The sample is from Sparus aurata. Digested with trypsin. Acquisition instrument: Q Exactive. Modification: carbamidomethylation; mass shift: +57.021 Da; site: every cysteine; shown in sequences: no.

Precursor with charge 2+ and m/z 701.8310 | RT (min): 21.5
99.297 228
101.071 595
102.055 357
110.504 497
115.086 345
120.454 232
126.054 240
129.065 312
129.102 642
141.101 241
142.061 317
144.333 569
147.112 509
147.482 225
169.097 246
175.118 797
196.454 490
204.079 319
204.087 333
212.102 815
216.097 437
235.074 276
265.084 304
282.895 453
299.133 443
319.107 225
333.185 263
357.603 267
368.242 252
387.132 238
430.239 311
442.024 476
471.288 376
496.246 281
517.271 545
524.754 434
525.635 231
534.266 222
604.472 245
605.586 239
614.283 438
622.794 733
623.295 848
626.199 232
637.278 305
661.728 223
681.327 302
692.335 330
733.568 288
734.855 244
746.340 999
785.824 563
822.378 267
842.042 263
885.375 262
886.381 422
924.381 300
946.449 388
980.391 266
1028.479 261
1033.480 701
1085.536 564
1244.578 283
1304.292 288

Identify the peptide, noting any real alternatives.
ASPNSSINDSPASR
Match confidence: high, 99%

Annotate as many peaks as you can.
175.12 [y_1], 333.19 [y_3], 430.24 [y_4], 517.27 [y_5], 746.34 [y_7], 946.45 [y_9], 1033.48 [y_10], 1244.58 [y_12], 622.79 [y_12++], 886.38 [b_9], 614.28 [y_6-H2O], 299.13 [internal-SPN], 623.30 [y_12++ isotope]